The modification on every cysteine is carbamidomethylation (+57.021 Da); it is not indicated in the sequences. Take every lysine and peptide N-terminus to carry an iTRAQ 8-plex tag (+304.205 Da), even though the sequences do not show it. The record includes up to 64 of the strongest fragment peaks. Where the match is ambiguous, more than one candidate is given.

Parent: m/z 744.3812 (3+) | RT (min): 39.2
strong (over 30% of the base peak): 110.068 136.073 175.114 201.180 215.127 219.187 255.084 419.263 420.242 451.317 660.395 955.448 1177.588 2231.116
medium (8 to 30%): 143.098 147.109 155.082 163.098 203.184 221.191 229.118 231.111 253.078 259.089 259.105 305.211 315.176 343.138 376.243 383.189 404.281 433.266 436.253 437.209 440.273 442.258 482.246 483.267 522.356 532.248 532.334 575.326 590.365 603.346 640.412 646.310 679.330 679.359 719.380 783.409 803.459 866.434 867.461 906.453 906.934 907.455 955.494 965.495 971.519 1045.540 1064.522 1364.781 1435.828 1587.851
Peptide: DEREETLVFEIEFDR, 90%
Elemental formula: C91[13C]7H151N24[15N]O34; Calculated monoisotopic mass: 2230.1060 Da; Precursor mass error: +7.0 ppm; Matched intensity: 19%; Bonds covered: 7 of 14; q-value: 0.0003; Taxon: Arachis hypogaea; Observed mass: 2230.122 Da; Order not shown by the fragments: E2-E5, F9-E10, I11-E12, F13-R15
Labelled peaks: 305.211 cleaved tag; 420.242 b1; 437.209 y3; 482.246 b5++; 679.330 y5; 906.453 y14++; 955.448 y7; 1064.522 b6; 1177.588 b7; 2231.116 prec

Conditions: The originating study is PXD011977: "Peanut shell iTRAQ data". Sample origin: Arachis hypogaea. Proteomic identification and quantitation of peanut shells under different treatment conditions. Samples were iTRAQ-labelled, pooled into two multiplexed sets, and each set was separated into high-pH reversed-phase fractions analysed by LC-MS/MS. Conditions of this sample: run type: fraction series; material: shell; extract: high-pH reversed-phase peptide fraction; itraq channels: mixed treatment conditions. Proteolytic enzyme: trypsin. Mass spectrometer used: TripleTOF 5600.